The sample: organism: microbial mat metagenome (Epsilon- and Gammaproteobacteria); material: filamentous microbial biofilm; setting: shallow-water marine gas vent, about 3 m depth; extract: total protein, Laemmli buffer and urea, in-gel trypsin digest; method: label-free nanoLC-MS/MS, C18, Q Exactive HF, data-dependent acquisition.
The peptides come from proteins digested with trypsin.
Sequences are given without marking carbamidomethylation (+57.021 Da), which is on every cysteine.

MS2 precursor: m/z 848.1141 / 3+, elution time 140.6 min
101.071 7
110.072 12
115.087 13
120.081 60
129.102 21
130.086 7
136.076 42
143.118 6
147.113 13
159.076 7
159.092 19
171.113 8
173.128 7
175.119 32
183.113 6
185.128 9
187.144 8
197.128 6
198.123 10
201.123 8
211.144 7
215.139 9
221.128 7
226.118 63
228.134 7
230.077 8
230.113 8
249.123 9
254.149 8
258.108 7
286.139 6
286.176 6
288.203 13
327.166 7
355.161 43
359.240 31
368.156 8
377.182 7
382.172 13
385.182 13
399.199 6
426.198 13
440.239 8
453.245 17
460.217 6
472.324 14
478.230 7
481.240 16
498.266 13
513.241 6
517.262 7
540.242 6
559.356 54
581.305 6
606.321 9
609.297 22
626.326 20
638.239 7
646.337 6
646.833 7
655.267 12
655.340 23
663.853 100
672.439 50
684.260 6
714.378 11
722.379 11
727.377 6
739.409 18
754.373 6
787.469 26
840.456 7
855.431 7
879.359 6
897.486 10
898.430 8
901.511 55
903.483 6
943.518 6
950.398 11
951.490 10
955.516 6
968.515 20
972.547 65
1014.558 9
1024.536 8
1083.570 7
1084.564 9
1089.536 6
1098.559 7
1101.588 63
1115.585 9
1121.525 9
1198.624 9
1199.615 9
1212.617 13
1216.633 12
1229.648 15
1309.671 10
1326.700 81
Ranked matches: {"IGGGNVQITGAFTPQEANDISIALR": "99%"}
Elemental formula: C110H180N32O37
Calculated monoisotopic mass: 2541.3187 Da
Precursor error: +0.7 ppm
Cleavages seen: 22 of 24
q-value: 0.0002
Order taken from the database: I1-G2, G4-N5
Ion assignments: 663.853: y12(2+), 1326.700: y12, 972.547: y9, 1101.588: y10, 226.118: internal PQ, 120.081: F immonium, 901.511: y8, 559.356: y5, 672.439: y6, 355.161: internal PQE, 175.119: y1, 359.240: y3, 787.469: y7, 655.340: y12-17(2+), 609.297: b7-17, 626.326: b7, 968.515: b11, 739.409: b8, 481.240: b6-17, 1229.648: y11, 472.324: y4, 1212.617: y11-17, 382.172: b5-17, 288.203: y2, 498.266: b6, 426.198: internal PQEA, 1216.633: b13, 655.267: internal PQEAND, 714.378: y13(2+), 722.379: b8-17, 951.490: b11-17, 1309.671: y12-17, 198.123: internal PQ-28, 897.486: b10, 1115.585: b12, 249.123: internal FT, 215.139: internal IT, 1084.564: y10-17, 606.321: y11-18(2+), 1199.615: b13-17, 1198.624: b13-18, 185.128: internal IA, 230.113: internal TGA, 230.077: internal ND, 187.144: internal IT-28, 201.123: internal IS, 171.113: b2, 101.071: Q immonium, 228.134: b3, 221.128: internal FT-28, 327.166: internal TPQ, 1083.570: y10-18, 377.182: internal TGAF, 258.108: internal QE, 840.456: b9, 173.128: internal IS-28, 1098.559: b12-17, 159.076: internal TG, 197.128: internal IT-18, 540.242: internal PQEAN, 143.118: a2, 399.199: b5, 183.113: internal IS-18, 955.516: y9-17